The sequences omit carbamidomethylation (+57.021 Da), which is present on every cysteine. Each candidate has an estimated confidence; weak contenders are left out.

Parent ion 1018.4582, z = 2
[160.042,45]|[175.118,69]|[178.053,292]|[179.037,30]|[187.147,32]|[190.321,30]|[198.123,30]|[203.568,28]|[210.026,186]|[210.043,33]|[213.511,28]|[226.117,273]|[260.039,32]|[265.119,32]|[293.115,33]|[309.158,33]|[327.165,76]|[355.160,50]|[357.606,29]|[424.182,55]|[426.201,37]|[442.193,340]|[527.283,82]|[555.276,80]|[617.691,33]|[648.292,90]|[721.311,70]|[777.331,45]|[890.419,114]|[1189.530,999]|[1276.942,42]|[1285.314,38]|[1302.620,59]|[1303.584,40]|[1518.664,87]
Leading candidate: YEPQTDIPSDIETEQDR
Est. probability: 0.99
Chemical formula: C85H130N22O36
Calculated mass: 2034.9018 Da
Precursor error: +0.0 ppm
Explained intensity: 67%
Cleavages seen: 8 of 16
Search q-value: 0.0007
Observed mass: 2034.902 Da
Order taken from the database: Y1-E2, P3-Q4, T5-D6, P8-D10, T13-D16
Matched peaks:
mz,ion
175.12,y1
648.29,y5
777.33,y6
890.42,y7
1189.53,y10
1302.62,y11
1518.66,y13
293.12,b2
265.12,a2
198.12,int(PQ-CO)
226.12,int(PQ)
327.17,int(PQT)
355.16,int(EPQ)
442.19,int(PQTD)
555.28,int(PQTDI)

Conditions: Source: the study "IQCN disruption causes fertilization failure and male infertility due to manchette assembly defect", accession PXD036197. The specimen is from Mus musculus. Sample conditions: strain: C57BL/6J; material: testis; time: 8 weeks of age; extract: calmodulin immunoprecipitation eluate. Digested with trypsin. The instrument in this experiment was Q Exactive HF. Where isotope peaks gave a fragment's charge, it was converted to its singly charged m/z.